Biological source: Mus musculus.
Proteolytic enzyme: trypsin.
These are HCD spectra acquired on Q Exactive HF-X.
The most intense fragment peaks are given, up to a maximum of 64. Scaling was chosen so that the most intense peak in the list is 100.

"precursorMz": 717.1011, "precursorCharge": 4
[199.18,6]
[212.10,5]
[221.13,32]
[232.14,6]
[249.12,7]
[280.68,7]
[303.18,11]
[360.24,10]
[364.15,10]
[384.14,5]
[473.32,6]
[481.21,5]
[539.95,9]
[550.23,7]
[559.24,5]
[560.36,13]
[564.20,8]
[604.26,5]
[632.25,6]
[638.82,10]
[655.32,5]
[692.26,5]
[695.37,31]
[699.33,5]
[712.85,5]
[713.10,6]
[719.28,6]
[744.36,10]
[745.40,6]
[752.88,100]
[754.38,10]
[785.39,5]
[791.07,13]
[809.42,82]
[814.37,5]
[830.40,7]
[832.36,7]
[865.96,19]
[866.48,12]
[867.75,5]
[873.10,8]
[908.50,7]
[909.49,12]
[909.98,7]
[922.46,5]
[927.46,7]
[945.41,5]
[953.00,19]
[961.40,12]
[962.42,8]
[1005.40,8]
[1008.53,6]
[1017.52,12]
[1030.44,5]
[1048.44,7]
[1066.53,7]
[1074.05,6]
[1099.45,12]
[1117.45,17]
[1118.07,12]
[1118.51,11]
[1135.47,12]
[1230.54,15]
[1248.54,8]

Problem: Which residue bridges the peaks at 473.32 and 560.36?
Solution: Measured gap 87.04 versus residue mass 87.03: a match to serine (S).

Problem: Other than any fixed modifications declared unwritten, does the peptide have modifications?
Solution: No.

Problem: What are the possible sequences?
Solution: TFDMHSLESSLIDIMRAENDSIKGR
Estimated probability: 0.99
Lower-ranked matches: none

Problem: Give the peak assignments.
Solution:
y13^2+: 752.88
y14^2+: 809.42
a2: 221.13
y12^2+: 695.37
y17^2+: 953.00
y15^2+: 865.96
b10-H2O: 1117.45
b11-H2O: 1230.54
y5: 560.36
y21^3+: 791.07
b8: 961.40
b10: 1135.47
y16^2+: 909.49
y18^2+: 1017.52
y13-NH3^2+: 744.36
y11^2+: 638.82
b3: 364.15
y3: 360.24
y14^3+: 539.95
b11: 1248.54
y23^3+: 873.10
b7: 832.36
b2: 249.12
y5^2+: 280.68
b9: 1048.44
b5: 632.25
prec-NH3^4+ M+1: 713.10
y2: 232.14
y20^3+: 745.40
y4: 473.32
y19^2+: 1074.05
b6: 719.28
int. DMH: 384.14
b7-H2O: 814.37
prec-NH3^4+: 712.85
b9-H2O: 1030.44
b8^2+: 481.21
b10-H2O^2+: 559.24